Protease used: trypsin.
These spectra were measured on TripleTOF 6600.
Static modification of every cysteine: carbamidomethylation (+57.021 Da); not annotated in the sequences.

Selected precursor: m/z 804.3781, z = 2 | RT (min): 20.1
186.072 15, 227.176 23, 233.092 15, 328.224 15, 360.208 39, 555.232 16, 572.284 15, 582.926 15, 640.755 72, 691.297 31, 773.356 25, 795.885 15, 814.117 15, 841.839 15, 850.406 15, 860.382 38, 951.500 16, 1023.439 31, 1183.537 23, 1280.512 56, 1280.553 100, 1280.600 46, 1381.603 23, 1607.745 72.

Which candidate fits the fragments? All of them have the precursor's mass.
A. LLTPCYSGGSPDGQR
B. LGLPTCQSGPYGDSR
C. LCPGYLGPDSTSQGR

The answer is A. Matched b and y ions by option: 11 for A, 0 for B and 1 for C.

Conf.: secure
Assignments:
227.176 → b2
328.224 → b3
360.208 → y3
555.232 → y5-NH3
572.284 → y5
640.755 → y12^2
691.297 → y13^2
773.356 → y8
795.885 → precursor-NH3^2
860.382 → y9
1023.439 → y10
1280.553 → y12
1381.603 → y13
1607.745 → precursor